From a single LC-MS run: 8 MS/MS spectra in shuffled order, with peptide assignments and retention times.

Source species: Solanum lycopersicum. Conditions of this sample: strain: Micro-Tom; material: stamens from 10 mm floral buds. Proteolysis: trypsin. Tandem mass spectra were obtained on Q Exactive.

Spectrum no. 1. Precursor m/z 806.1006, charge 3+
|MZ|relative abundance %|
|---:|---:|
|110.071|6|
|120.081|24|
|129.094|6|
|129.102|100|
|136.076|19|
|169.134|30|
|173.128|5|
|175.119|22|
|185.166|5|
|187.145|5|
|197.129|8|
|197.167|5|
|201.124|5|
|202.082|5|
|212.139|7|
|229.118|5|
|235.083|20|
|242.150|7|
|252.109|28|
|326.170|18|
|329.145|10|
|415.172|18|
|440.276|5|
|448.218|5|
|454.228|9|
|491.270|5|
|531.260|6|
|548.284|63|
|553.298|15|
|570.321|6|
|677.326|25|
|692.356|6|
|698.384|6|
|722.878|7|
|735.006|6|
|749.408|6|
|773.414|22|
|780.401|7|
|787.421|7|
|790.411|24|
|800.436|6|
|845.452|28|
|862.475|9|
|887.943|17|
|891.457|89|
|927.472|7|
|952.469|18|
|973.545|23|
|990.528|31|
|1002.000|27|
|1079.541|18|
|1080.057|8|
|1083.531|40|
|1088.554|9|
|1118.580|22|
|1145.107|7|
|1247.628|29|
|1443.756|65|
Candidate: KLQAEQFKPVEQVTLEPFER
Confidence: 99%
Peak identities: [(175.12, "y1"), (548.28, "y4"), (677.33, "y5"), (790.41, "y6"), (891.46, "y7"), (990.53, "y8"), (1118.58, "y9"), (1247.63, "y10"), (1443.76, "y12"), (570.32, "b5"), (698.38, "b6"), (845.45, "b7"), (973.55, "b8"), (531.26, "y4-NH3"), (1079.54, "y18-NH3++"), (212.14, "b4-H2O++"), (553.30, "b5-NH3"), (169.13, "int(PV-CO)"), (173.13, "int(VT-CO)"), (197.13, "int(PV)"), (201.12, "int(VT)"), (229.12, "int(VE)"), (242.15, "int(LQ)"), (326.17, "int(PVE)"), (329.15, "int(QAE)"), (454.23, "int(PVEQ)"), (120.08, "imm F")]
tR = 72.6 min

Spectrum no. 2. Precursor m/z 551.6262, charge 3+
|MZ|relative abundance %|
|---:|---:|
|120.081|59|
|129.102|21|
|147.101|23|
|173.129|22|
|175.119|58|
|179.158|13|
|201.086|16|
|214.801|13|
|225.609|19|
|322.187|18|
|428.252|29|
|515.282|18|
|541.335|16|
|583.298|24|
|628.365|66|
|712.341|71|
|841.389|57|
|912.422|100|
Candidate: SIKDALIAEENFFR
Confidence: 99%
Peak identities: [(175.12, "y1"), (322.19, "y2"), (583.30, "y4"), (712.34, "y5"), (841.39, "y6"), (912.42, "y7"), (515.28, "b5"), (628.37, "b6"), (173.13, "a2"), (201.09, "int(AE)"), (428.25, "int(IKDA)"), (120.08, "imm F")]
tR = 86.7 min

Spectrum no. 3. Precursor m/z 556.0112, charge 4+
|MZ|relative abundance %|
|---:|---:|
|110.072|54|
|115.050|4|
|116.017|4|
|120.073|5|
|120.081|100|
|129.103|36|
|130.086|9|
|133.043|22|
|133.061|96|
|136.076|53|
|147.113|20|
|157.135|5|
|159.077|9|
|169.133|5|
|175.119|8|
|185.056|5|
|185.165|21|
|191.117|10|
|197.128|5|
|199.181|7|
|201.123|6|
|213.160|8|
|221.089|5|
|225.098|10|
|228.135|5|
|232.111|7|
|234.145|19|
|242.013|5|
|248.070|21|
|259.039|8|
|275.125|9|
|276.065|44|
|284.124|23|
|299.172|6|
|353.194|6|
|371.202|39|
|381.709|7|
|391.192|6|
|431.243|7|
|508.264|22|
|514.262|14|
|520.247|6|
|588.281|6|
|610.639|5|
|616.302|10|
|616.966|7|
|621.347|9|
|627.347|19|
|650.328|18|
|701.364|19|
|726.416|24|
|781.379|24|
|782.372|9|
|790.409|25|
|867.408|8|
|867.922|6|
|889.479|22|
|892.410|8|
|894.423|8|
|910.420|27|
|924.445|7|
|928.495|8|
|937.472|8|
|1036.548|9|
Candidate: DC[Carbamidomethyl]VLLREDYFEC[Carbamidomethyl]LHHSK
Confidence: 99%
Peak identities: [(147.11, "y1"), (234.15, "y2"), (371.20, "y3"), (508.26, "y4"), (621.35, "y5"), (781.38, "y6"), (391.19, "y6++"), (910.42, "y7"), (867.41, "y13++"), (616.30, "y14+++"), (276.07, "b2"), (129.10, "y1-H2O"), (130.09, "y1-NH3"), (353.19, "y3-H2O"), (892.41, "y7-H2O"), (520.25, "y8-H2O++"), (248.07, "a2"), (185.17, "int(VL-CO)"), (213.16, "int(VL)"), (225.10, "int(HS)"), (275.13, "int(HH)"), (514.26, "int(LRED)"), (110.07, "imm H"), (120.08, "imm F"), (133.04, "imm C(cam)"), (136.08, "imm Y")]
tR = 66.1 min

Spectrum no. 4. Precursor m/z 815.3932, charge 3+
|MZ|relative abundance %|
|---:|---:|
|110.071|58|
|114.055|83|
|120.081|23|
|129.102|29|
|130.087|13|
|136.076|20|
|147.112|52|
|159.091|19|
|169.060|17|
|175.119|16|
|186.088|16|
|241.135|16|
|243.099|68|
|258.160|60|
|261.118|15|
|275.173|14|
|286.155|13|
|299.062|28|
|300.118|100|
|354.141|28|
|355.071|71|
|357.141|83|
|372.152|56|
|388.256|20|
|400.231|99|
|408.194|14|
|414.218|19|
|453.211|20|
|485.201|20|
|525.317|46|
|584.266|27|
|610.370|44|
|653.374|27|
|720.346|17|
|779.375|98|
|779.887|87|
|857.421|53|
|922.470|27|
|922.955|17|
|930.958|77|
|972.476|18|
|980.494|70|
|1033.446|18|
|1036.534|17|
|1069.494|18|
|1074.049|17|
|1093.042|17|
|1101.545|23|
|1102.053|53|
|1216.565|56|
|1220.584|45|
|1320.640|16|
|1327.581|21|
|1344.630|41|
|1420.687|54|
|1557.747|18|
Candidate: [Acetyl]-AEGGQVFGVHTVDEWHQHLQK
Confidence: 99%
Peak identities: [(147.11, "y1"), (275.17, "y2"), (388.26, "y3"), (525.32, "y4"), (653.37, "y5"), (1220.58, "y9"), (1420.69, "y11"), (1557.75, "y12"), (779.38, "y12++"), (857.42, "y14++"), (930.96, "y15++"), (980.49, "y16++"), (1101.55, "y19++"), (114.06, "b1"), (243.10, "b2"), (300.12, "b3"), (357.14, "b4"), (485.20, "b5"), (584.27, "b6"), (129.10, "y1-H2O"), (130.09, "y1-NH3"), (1093.04, "y19-NH3++"), (186.09, "int(GQ)"), (372.15, "int(EGGQ)"), (453.21, "int(HTVD)"), (110.07, "imm H"), (120.08, "imm F"), (159.09, "imm W"), (1102.05, "y19++ isotope")]
tR = 67.0 min

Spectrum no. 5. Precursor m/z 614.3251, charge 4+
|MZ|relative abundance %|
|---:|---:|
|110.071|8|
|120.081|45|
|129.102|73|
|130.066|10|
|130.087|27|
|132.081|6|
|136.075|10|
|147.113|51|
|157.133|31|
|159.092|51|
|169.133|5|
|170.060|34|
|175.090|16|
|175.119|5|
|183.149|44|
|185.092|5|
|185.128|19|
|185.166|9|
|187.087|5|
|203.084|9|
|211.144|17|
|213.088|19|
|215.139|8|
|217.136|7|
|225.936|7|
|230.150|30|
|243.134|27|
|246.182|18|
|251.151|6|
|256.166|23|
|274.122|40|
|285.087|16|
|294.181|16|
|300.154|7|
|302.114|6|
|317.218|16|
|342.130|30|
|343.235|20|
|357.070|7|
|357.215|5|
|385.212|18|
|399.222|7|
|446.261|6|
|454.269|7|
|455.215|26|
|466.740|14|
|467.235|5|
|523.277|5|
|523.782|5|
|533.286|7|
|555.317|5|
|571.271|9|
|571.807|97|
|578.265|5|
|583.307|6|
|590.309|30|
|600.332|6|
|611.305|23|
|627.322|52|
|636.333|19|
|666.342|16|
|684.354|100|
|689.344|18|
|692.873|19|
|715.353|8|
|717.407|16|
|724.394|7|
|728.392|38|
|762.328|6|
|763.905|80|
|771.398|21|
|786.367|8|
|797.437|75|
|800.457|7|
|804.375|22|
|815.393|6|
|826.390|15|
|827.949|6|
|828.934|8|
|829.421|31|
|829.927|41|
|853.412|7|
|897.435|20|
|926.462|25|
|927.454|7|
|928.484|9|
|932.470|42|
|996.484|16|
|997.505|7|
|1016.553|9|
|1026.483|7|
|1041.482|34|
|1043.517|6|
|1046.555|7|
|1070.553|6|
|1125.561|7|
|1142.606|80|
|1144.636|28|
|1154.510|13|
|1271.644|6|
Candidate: TKIPDEIMAALEPIKDNEEAVK
Confidence: 99%
Peak identities: [(147.11, "y1"), (246.18, "y2"), (317.22, "y3"), (446.26, "y4"), (689.34, "y6"), (804.38, "y7"), (932.47, "y8"), (466.74, "y8++"), (523.28, "y9++"), (1142.61, "y10"), (571.81, "y10++"), (1271.64, "y11"), (636.33, "y11++"), (692.87, "y12++"), (728.39, "y13++"), (763.91, "y14++"), (829.42, "y15++"), (230.15, "b2"), (343.24, "b3"), (555.32, "b5"), (684.35, "b6"), (797.44, "b7"), (399.22, "b7++"), (928.48, "b8"), (1070.55, "b10"), (627.32, "b17+++"), (129.10, "y1-H2O"), (130.09, "y1-NH3"), (786.37, "y7-H2O"), (1125.56, "y10-NH3"), (666.34, "b6-H2O"), (583.31, "b11-H2O++"), (996.48, "b18-NH3++"), (157.13, "int(AL-CO)"), (175.09, "int(MA-CO)"), (183.15, "int(IP-CO)"), (185.09, "int(PD-CO)"), (185.13, "int(AL)"), (203.08, "int(MA)"), (211.14, "int(IP)"), (213.09, "int(PD)"), (215.14, "int(EI-CO)"), (243.13, "int(EI)"), (256.17, "int(AAL)"), (274.12, "int(MAA)"), (300.15, "int(EAV)"), (342.13, "int(PDE)"), (357.22, "int(IKD)"), (454.27, "int(KIPD)"), (455.22, "int(IPDE)"), (523.78, "y9++ isotope"), (829.93, "y15++ isotope")]
tR = 85.2 min

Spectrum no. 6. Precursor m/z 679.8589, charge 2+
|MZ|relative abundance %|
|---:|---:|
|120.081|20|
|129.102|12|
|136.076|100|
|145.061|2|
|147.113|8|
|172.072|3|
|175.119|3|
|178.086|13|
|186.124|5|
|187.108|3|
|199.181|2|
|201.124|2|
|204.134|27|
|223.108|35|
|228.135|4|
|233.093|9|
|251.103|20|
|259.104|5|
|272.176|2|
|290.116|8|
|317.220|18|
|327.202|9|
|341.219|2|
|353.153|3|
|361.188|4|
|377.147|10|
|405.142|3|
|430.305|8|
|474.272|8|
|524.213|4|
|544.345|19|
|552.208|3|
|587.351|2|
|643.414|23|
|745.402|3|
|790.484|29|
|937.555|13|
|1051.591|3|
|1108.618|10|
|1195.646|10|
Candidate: YSGNFFVNLLGK
Confidence: 99%
Peak identities: [(147.11, "y1"), (204.13, "y2"), (317.22, "y3"), (430.31, "y4"), (544.35, "y5"), (643.41, "y6"), (790.48, "y7"), (937.56, "y8"), (1051.59, "y9"), (1108.62, "y10"), (1195.65, "y11"), (251.10, "b2"), (129.10, "y1-H2O"), (186.12, "y2-H2O"), (187.11, "y2-NH3"), (233.09, "b2-H2O"), (290.12, "b3-H2O"), (405.14, "b4-NH3"), (552.21, "b5-NH3"), (223.11, "a2"), (145.06, "int(SG)"), (172.07, "int(GN)"), (228.14, "int(NL)"), (259.10, "int(SGN)"), (327.20, "int(VNL)"), (341.22, "int(NLL)"), (361.19, "int(FVN)"), (474.27, "int(FVNL)"), (120.08, "imm F"), (136.08, "imm Y")]
tR = 95.6 min

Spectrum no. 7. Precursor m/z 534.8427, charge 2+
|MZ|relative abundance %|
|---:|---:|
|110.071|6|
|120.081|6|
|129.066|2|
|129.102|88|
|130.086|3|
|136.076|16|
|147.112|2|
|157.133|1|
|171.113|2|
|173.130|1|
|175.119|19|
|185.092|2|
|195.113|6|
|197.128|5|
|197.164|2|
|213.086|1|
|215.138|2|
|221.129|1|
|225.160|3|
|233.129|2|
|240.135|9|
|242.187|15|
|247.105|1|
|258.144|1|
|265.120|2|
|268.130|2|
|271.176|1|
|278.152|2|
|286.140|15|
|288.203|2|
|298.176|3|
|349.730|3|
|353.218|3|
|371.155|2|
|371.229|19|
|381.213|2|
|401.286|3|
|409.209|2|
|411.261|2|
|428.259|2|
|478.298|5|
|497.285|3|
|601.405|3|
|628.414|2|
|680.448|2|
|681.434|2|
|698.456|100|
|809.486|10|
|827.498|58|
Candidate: LKEPSLLLR
Confidence: 99%
Peak identities: [(175.12, "y1"), (288.20, "y2"), (401.29, "y3"), (601.41, "y5"), (698.46, "y6"), (349.73, "y6++"), (827.50, "y7"), (478.30, "y8++"), (242.19, "b2"), (371.23, "b3"), (271.18, "y2-NH3"), (680.45, "y6-H2O"), (681.43, "y6-NH3"), (809.49, "y7-H2O"), (225.16, "b2-NH3"), (353.22, "b3-H2O"), (185.09, "int(PS)"), (240.14, "int(KE-H2O)"), (258.14, "int(KE)"), (298.18, "int(PSL)"), (411.26, "int(PSLL)")]
tR = 58.3 min

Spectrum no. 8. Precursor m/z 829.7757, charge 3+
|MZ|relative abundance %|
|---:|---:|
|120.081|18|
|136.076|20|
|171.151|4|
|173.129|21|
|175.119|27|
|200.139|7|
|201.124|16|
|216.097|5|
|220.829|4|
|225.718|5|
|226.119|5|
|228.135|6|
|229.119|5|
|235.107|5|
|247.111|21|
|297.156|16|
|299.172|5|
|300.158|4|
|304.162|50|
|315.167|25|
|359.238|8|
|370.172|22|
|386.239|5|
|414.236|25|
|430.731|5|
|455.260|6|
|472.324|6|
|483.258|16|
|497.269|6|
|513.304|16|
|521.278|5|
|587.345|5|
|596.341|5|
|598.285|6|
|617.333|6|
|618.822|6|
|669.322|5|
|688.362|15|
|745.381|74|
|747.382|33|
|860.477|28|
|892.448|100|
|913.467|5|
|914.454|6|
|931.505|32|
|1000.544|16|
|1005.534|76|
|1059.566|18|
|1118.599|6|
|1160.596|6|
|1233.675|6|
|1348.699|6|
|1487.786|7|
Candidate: VSQVVTSLADPSANIIFGAVVDER
Confidence: 99%
Peak identities: [(175.12, "y1"), (304.16, "y2"), (617.33, "y5"), (688.36, "y6"), (745.38, "y7"), (892.45, "y8"), (1005.53, "y9"), (1487.79, "y14"), (315.17, "b3"), (414.24, "b4"), (513.30, "b5"), (1000.54, "b10"), (300.16, "y5-H2O++"), (297.16, "b3-H2O"), (596.34, "b6-H2O"), (386.24, "a4"), (173.13, "int(VT-CO)"), (200.14, "int(QV-CO)"), (201.12, "int(VT)"), (216.10, "int(SQ)"), (228.14, "int(QV)"), (299.17, "int(ANI)"), (370.17, "int(PSAN)"), (483.26, "int(PSANI)"), (120.08, "imm F")]
Likely also present: FSYGEPMTVESTTQALC[Carbamidomethyl]DLALR (3+), giving b2 235.11, y3 359.24, y4 472.32, y6 747.38, y8 931.51, y9 1059.57
tR = 99.4 min